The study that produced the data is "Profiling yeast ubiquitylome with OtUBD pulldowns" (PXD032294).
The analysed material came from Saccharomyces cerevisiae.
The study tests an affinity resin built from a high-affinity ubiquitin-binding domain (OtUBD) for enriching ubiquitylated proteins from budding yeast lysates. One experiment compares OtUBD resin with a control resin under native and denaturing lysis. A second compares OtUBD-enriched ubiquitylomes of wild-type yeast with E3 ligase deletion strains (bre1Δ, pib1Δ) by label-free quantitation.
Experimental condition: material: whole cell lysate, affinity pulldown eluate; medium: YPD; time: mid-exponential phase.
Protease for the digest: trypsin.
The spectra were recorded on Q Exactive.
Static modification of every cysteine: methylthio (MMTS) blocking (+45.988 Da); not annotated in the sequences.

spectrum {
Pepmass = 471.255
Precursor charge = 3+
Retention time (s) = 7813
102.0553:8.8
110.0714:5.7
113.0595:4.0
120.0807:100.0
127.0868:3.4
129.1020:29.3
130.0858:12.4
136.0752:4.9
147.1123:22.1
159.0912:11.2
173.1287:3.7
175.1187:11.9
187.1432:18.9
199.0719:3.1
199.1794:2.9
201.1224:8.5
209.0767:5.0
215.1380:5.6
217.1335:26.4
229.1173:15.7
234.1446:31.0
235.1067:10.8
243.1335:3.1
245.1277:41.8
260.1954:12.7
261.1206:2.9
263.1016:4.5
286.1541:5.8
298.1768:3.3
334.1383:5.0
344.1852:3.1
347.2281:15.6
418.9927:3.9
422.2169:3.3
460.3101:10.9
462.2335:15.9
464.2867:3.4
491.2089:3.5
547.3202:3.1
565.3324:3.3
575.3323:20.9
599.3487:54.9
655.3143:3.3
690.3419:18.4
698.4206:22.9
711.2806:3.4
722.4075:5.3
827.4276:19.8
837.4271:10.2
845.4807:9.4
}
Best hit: KFGEIDFDIISK, probability 99%
Modified residues: none | Elemental formula: C66H102N14O20 | Calculated monoisotopic mass: 1410.7395 Da | Explained intensity: 45% | Bond coverage: 7 of 11 | From protein: eIF-2-alpha kinase GCN2 (GCN2, P15442) | Residues: 1133-1144 | Protein's organism: Saccharomyces cerevisiae | Neutral mass: 1410.743 Da
What each peak is: {"147.1123": "y1", "234.1446": "y2", "347.2281": "y3", "460.3101": "y4", "575.3323": "y5", "722.4075": "y6", "462.2335": "b4", "690.3419": "b6", "129.1020": "y1-H2O", "130.0858": "y1-NH3", "334.1383": "FGE internal", "491.2089": "IDFD internal", "102.0553": "imm. E", "120.0807": "imm. F"}